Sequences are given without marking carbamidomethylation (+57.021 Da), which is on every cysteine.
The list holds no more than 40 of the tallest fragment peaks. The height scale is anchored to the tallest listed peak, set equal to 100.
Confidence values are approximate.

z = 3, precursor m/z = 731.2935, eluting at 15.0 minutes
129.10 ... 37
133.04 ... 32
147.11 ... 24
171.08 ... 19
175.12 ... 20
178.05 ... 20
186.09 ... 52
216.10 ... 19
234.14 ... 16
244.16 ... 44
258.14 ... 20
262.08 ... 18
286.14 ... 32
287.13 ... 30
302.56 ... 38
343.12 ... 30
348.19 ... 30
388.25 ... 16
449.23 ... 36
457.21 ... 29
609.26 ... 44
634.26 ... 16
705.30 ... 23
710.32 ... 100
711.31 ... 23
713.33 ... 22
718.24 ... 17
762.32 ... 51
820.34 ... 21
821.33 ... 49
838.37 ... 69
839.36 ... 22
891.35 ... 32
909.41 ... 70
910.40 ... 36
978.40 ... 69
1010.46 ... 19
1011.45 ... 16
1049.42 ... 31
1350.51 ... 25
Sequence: ANTCTGSTDCNTAQTCTNSK (confidence 99%)
PTMs: only the fixed ones
Molecular formula: C80H134N28O38S3
Calculated monoisotopic mass: 2190.8576 Da
Mass error: +0.5 ppm
Explained intensity: 50%
Measured neutral mass: 2190.859 Da
Stretches of unproven order: A1-N2, C4-N11
Explained peaks:
m/z 710.32: y6
m/z 909.41: y8
m/z 838.37: y7
m/z 186.09: b2
m/z 821.33: y7-NH3
m/z 609.26: y5
m/z 129.10: y1-H2O
m/z 449.23: y4
m/z 133.04: immonium C(cam)
m/z 348.19: y3
m/z 287.13: b3
m/z 147.11: y1
m/z 1010.46: y9
m/z 216.10: internal NT
m/z 262.08: internal TC
m/z 234.14: y2
m/z 634.26: y11-NH3++

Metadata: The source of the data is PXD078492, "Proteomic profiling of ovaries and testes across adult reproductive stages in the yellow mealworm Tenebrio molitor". The sample comes from Tenebrio molitor. Conditions of this sample: material: ovary; time: 1 days post-eclosion. The sample was digested using trypsin. Spectra from Q Exactive HF, fragmentation method HCD.